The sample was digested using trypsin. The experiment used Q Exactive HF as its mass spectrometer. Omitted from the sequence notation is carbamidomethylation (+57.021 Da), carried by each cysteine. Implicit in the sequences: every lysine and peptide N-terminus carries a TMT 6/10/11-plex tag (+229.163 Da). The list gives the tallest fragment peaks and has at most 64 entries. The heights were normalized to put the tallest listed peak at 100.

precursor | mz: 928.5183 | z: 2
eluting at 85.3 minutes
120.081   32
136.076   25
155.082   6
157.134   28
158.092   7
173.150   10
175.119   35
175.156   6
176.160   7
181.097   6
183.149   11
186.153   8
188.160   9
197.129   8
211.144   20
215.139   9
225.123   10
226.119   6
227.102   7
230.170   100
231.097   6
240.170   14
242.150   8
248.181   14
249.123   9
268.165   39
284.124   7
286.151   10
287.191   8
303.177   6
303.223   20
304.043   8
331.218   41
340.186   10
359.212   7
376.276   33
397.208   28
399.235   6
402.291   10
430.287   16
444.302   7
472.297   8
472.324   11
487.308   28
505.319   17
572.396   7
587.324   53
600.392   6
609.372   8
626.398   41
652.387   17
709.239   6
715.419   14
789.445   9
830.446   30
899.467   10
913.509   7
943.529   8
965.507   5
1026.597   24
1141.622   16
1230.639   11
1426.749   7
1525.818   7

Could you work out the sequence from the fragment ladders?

The precursor appears at m/z 928.5183 with charge 2+; its neutral mass is 1855.022 Da.

Stepping through the y ions from the C-terminus, beginning from water plus a proton (19.018):
y1 175.119: +156.101 = R
y2 303.177: +128.058 = Q
y 626.398: +323.221 = a gap, not read here
y 913.509: +287.111 = a gap that fits T + W (order open)
y 1026.597: +113.088 = L/I
y 1141.622: +115.025 = D
y 1426.749: +285.127 = a gap that fits E + R (order open)
y 1525.818: +99.069 = V
Gap between the last y ion and the whole peptide (MH+): 330.21 = T with the terminal +229.16

b series (read from the N-terminus; start 1.007, a proton):
b1 331.218: +330.211 = T with the terminal +229.16
b2 430.287: +99.069 = V
b3 487.308: +57.021 = G
b4 600.392: +113.084 = L/I
b5 715.419: +115.027 = D
b6 830.446: +115.027 = D
b7 943.529: +113.083 = L/I
b 1230.639: +287.110 = a gap that fits T + W (order open)

Putting the steps together: TVGLDDL(287.110 Da)(323.221 Da)QR. This is not a full sequence. L = Leu or Ile.

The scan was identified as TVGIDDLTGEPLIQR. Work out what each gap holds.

TGE weighs 287.112, for the gap of 287.110.
PLI weighs 323.221, for the gap of 323.221.
Whole peptide: calculated 1855.025 Da, measured 1855.022.

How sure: 0.99
Interpreted peaks:
m/z 158.092: y1-NH3
m/z 175.119: y1
m/z 230.170: whole tag
m/z 284.124: int(GEP)
m/z 286.151: y2-NH3
m/z 303.177: y2
m/z 303.223: a1
m/z 331.218: b1
m/z 340.186: int(EPL)
m/z 397.208: int(GEPL)
m/z 399.235: y3-NH3
m/z 402.291: a2
m/z 430.287: b2
m/z 487.308: b3
m/z 572.396: a4
m/z 600.392: b4
m/z 609.372: y5-NH3
m/z 626.398: y5
m/z 715.419: b5
m/z 830.446: b6
m/z 913.509: y8
m/z 943.529: b7
m/z 1026.597: y9
m/z 1141.622: y10
m/z 1230.639: b10
m/z 1426.749: y13
m/z 1525.818: y14